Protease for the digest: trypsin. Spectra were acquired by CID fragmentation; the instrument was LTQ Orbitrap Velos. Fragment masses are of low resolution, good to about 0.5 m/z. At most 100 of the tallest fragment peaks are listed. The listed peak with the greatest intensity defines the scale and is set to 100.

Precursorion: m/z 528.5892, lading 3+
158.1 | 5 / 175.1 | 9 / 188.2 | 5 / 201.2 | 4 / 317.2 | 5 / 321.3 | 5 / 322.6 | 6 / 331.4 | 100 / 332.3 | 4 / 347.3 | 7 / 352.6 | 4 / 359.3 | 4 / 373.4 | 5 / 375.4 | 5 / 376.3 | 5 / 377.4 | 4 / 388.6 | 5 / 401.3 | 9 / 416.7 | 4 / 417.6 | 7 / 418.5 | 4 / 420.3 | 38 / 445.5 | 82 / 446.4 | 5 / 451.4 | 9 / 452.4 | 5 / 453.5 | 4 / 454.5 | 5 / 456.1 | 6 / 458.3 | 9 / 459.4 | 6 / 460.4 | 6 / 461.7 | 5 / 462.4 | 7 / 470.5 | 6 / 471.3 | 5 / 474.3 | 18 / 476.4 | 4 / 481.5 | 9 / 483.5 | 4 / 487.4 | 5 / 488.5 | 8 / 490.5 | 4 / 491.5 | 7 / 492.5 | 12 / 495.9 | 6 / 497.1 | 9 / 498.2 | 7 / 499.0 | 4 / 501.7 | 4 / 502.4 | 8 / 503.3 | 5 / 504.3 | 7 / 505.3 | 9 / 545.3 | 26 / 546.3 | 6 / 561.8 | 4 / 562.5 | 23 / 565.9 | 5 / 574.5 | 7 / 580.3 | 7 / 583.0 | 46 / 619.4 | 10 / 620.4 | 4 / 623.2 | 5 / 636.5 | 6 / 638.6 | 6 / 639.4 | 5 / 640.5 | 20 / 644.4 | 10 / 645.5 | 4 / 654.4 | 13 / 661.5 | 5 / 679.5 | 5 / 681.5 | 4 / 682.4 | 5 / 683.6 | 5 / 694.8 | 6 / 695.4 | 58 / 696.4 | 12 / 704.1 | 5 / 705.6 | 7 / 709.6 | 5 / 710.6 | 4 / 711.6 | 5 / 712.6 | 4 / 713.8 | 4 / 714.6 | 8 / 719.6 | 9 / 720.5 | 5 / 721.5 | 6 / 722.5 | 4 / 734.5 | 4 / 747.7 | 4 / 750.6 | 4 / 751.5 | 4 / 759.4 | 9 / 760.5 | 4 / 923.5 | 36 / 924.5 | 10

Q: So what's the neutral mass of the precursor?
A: 1582.746 Da, obtained as 3 × (m/z − 1.00728).

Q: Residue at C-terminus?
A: R, that is, arginine.

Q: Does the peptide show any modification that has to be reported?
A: Modified: yes (an iTRAQ 8-plex tag on the N-terminus, carbamidomethylation on C2 and carbamidomethylation on C8).

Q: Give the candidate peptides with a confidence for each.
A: (itraq8)-DC(cam)DLDVAC(cam)RR (99%)

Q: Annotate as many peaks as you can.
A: 331.4 is y2 or y5++, 445.5 is y7++, 695.4 is b3, 583.0 is y9++, 420.3 is b1, 923.5 is b5, 545.3 is y4-NH3, 474.3 is y3-NH3, 696.4 is b3 isotope, 924.5 is b5 isotope, 644.4 is y5-NH3, 175.1 is y1, 759.4 is y6-NH3, 580.3 is b2, 546.3 is y4-NH3 isotope, 661.5 is y5, 645.5 is y5-NH3 isotope, 760.5 is y6-NH3 isotope

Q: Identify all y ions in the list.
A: y1, y5, y7 and y9.